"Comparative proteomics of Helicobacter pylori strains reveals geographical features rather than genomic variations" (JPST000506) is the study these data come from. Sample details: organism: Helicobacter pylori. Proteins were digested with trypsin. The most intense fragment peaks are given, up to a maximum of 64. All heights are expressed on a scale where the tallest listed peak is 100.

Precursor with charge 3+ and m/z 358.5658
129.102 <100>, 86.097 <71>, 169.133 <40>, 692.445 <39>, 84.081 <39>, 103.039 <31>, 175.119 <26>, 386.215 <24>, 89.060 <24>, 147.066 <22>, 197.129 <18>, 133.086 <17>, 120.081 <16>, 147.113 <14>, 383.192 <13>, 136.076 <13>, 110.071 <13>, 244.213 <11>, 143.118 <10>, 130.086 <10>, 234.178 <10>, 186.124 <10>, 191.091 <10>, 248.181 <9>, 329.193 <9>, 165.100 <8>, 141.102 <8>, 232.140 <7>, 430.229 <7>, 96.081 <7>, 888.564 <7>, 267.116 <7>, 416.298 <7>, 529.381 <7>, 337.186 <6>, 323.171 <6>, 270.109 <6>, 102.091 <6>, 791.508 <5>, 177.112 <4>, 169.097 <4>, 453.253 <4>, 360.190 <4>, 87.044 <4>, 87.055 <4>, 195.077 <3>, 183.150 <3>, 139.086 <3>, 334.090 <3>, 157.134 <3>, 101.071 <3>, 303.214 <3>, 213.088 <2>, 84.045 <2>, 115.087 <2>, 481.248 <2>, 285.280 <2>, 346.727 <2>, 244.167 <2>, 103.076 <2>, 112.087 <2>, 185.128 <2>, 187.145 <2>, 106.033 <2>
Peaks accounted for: 175.119 = y1; 303.214 = y2; 416.298 = y3; 529.381 = y4; 692.445 = y5; 346.727 = y5²⁺; 791.508 = y6; 888.564 = y7; 186.124 = b2; 169.097 = b2-NH3; 133.086 = b3-H2O²⁺; 360.190 = PVY internal; 84.081 = Imm-K-NH3; 86.097 = Imm-L/I; 112.087 = Imm-R-NH3; 136.076 = Imm-Y
Call: GKPVYILKR - confident
Molecular formula: C51H88N14O11; Theoretical neutral mass: 1072.6757 Da; Intensity explained: 34%; Stretches of unproven order: G1-K2